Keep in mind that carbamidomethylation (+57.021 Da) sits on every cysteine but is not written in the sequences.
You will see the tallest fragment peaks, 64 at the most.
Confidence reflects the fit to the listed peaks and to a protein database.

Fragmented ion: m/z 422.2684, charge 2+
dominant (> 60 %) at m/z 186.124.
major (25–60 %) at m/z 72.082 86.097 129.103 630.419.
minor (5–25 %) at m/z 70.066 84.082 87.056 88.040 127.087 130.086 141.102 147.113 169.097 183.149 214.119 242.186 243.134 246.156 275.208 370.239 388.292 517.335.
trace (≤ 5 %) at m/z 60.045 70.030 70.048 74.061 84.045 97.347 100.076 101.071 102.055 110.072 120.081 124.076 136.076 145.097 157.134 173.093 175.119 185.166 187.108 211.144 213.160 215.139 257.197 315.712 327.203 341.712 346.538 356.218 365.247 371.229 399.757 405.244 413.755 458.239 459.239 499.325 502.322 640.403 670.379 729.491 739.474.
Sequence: NVLEIKK
Reliability: secure, 99%
PTMs: none; Elemental formula: C38H70N10O11; Calculated monoisotopic mass: 842.5226 Da; Error: -0.4 ppm; Share of listed intensity explained: 74%; Measured neutral mass: 842.522 Da; Residues the ladder does not order: none
Identified fragments: 186.124 (a2); 129.103 (y1-H2O); 630.419 (y5); 86.097 (immonium L/I); 72.082 (immonium V); 214.119 (b2); 84.082 (immonium K-NH3); 243.134 (internal LE); 275.208 (y2); 242.186 (internal IK); 147.113 (y1); 388.292 (y3); 517.335 (y4); 87.056 (a1); 130.086 (y1-NH3); 499.325 (y4-H2O); 257.197 (y2-H2O); 356.218 (internal LEI); 327.203 (b3); 215.139 (internal LE-CO); 365.247 (y6^2); 185.166 (internal VL-CO); 729.491 (y6); 315.712 (y5^2); 102.055 (immonium E); 84.045 (immonium E-H2O); 413.755 (precursor-NH3^2); 213.160 (internal VL); 371.229 (internal EIK)

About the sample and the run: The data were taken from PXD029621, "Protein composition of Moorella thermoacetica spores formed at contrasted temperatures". The sample under study is from Moorella thermoacetica ATCC 39073. The study asks how sporulation temperature affects the structure and protein composition of Moorella thermoacetica spores. Spores were produced at the optimal (55 °C) or low-limit (45 °C) temperature, and total spore protein extracts were compared by label-free shotgun proteomics on three biological replicates per temperature. Recorded for this sample: strain: ATCC 39073; material: spores; treatment: sporulation at 55 °C; medium: meat liver agar; extract: total spore protein extract. Peptides were produced with trypsin as the protease. Recorded with HCD fragmentation (instrument: Exactive Plus).